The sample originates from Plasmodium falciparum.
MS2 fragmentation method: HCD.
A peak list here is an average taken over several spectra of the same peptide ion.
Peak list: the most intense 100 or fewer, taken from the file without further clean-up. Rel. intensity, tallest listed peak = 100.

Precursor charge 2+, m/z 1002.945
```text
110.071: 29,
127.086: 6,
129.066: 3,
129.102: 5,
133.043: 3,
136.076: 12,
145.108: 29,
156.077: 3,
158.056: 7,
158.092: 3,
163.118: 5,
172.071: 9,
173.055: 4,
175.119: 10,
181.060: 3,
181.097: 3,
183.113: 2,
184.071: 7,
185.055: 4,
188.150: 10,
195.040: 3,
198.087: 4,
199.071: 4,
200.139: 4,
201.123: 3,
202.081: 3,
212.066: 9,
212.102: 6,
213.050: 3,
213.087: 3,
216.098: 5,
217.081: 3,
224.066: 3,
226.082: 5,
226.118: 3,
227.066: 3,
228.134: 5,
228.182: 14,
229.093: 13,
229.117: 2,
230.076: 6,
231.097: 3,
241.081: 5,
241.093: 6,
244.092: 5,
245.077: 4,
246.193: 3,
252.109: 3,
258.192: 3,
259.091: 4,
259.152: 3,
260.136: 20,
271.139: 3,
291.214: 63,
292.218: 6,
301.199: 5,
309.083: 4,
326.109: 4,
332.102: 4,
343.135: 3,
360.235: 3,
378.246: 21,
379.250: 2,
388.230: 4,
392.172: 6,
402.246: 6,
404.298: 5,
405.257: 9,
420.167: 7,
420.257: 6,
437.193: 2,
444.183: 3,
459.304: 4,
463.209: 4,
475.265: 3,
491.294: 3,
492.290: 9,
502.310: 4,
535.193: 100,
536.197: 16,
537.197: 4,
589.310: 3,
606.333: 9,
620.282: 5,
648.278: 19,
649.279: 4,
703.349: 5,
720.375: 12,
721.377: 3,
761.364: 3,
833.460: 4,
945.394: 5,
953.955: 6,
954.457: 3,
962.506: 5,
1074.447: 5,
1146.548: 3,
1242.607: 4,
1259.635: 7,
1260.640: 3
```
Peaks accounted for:
y1 +K[iTRAQ4plex]	291.21
y2 +S	378.25
y3 +N	492.29
y4 +N	606.33
y5 +N	720.38
y6 +I	833.46
y7 +E	962.51
b1 +[iTRAQ4plex]-D	260.14
b2 +C[Carbamidomethyl]	420.17
b3 +D	535.19
b4 +I	648.28
b5 +L	761.36
y2-H2O	360.24
y3-NH3	475.27
y4-NH3	589.31
y5-NH3	703.35
y9-H3PO4	1146.55
y10-H3PO4	1259.64
b8-H3PO4	1074.45
a2	392.17
a4	620.28
parent-H3PO4(2+)	953.96
int. NS-H2O	184.07
int. IN-CO	200.14
int. DI-CO	201.12
int. NS	202.08
int. DE-CO	217.08
int. DE-H2O	227.07
int. IN	228.13
int. NN	229.09
int. DI	229.12
int. DE	245.08
int. NNN	343.14
immonium C(cam)	133.04
cleaved tag	145.11
y1 13C	292.22
y2 13C	379.25
b3 13C	536.20
b3 13C2	537.20
b4 13C	649.28
y5 13C	721.38
parent-H3PO4(2+) 13C	954.46
y10-H3PO4 13C	1260.64
ID: [iTRAQ4plex]-DC[Carbamidomethyl]DILS[Phospho]DEINNNSK[iTRAQ4plex] (99%)
Mods: an iTRAQ 4-plex tag on the N-terminus, carbamidomethylation on C2, phosphorylation on S6 and an iTRAQ 4-plex tag on K14 | Chemical formula: C72[13C]6H130N21[15N]2O34PS | Calculated mass: 2003.8751 Da | Bond coverage: 12 of 13 | Residues whose order the peaks leave open: S6-D7